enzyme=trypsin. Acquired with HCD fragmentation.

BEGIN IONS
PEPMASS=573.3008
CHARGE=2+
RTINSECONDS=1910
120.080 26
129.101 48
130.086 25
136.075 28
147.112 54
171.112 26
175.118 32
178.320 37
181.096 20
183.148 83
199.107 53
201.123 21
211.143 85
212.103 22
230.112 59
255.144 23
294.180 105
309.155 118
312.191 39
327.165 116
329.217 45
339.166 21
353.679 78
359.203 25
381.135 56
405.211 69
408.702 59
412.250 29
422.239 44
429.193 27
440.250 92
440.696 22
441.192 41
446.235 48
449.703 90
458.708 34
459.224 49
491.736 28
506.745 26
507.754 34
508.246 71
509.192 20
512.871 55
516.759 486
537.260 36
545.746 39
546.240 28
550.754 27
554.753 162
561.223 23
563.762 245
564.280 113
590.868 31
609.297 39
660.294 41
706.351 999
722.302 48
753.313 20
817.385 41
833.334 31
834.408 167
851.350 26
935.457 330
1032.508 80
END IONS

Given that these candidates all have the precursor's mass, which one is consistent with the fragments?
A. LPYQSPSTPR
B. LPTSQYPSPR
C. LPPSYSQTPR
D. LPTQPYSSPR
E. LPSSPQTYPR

Choice D, LPTQPYSSPR. Matched b and y ions stand at 5 for A, 8 for B, 5 for C, 13 for D and 5 for E.

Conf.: 0.99
Marked peaks: immonium Y = 136.08 | internal-PT-CO = 171.11 | y1 = 175.12 | internal-PT-H2O = 181.10 | a2 = 183.15 | internal-PT = 199.11 | b2 = 211.14 | internal-TQ-H2O = 212.10 | internal-TQ = 230.11 | y2-NH3 = 255.14 | b3-H2O = 294.18 | internal-PTQ-H2O = 309.16 | b3 = 312.19 | internal-PTQ = 327.17 | y6^2 = 353.68 | y3 = 359.20 | y7-H2O^2 = 408.70 | b4-H2O = 422.24 | b4 = 440.25 | y4 = 446.24 | y8-H2O^2 = 459.22 | y9-H2O^2 = 507.75 | y9-NH3^2 = 508.25 | y9^2 = 516.76 | y5 = 609.30 | y6 = 706.35 | y7-NH3 = 817.39 | y7 = 834.41 | y8 = 935.46 | y9 = 1032.51